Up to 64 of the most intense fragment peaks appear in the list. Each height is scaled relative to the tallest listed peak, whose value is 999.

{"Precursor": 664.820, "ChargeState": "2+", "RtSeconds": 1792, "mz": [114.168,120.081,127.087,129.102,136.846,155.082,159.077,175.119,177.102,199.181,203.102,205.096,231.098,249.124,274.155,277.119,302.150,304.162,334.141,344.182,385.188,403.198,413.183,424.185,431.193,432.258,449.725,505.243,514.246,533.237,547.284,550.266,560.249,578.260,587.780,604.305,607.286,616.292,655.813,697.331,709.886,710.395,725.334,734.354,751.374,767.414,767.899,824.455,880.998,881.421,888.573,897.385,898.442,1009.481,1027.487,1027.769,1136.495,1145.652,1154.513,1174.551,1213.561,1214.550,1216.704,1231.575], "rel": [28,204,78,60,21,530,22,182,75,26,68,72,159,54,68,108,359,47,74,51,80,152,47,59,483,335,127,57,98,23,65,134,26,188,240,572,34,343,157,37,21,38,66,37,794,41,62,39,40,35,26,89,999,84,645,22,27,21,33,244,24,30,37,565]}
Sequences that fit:
* PGFEFFGDKER | 0.99
Elemental formula: C62H85N15O18
Bonds covered: 10 of 10
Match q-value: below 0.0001
Protein: Glutamine--scyllo-inositol transaminase (Celly_3038, F0RDB3)
Location: 2-12
Species: Cellulophaga lytica
Precursor neutral mass: 1327.625 Da
Order taken from the database: none
Labelled peaks: {"120.081": "immonium F", "127.087": "a2", "155.082": "b2", "175.119": "y1", "177.102": "internal-GF-CO", "205.096": "internal-GF", "249.124": "internal-FE-CO", "274.155": "a3", "277.119": "internal-FE", "302.150": "b3", "304.162": "y2", "334.141": "internal-GFE", "403.198": "a4", "413.183": "b4-H2O", "424.185": "internal-FEF", "431.193": "b4", "432.258": "y3", "449.725": "y7++", "505.243": "y8-H2O++", "514.246": "y8++", "547.284": "y4", "550.266": "a5", "560.249": "b5-H2O", "578.260": "b5", "587.780": "y9++", "604.305": "y5", "607.286": "y10-H2O++", "616.292": "y10++", "655.813": "parent-H2O++", "697.331": "a6", "725.334": "b6", "734.354": "y6-NH3", "751.374": "y6", "881.421": "y7-NH3", "897.385": "b8", "898.442": "y7", "1009.481": "y8-H2O", "1027.487": "y8", "1154.513": "b10", "1174.551": "y9", "1213.561": "y10-H2O", "1214.550": "y10-NH3", "1231.575": "y10"}

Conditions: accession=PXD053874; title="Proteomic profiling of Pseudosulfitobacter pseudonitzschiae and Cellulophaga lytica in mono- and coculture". The study's record names Cellulophaga lytica and Pseudosulfitobacter pseudonitzschiae. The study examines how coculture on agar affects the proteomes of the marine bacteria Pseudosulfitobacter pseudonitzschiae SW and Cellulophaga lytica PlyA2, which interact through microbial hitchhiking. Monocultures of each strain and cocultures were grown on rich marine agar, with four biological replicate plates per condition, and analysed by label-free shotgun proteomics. The sample: material: cells from agar colonies; medium: RMAR agar (1.2% agar). Proteolytic enzyme: trypsin. The instrument in this experiment was Orbitrap Exploris 480; ions were fragmented by HCD.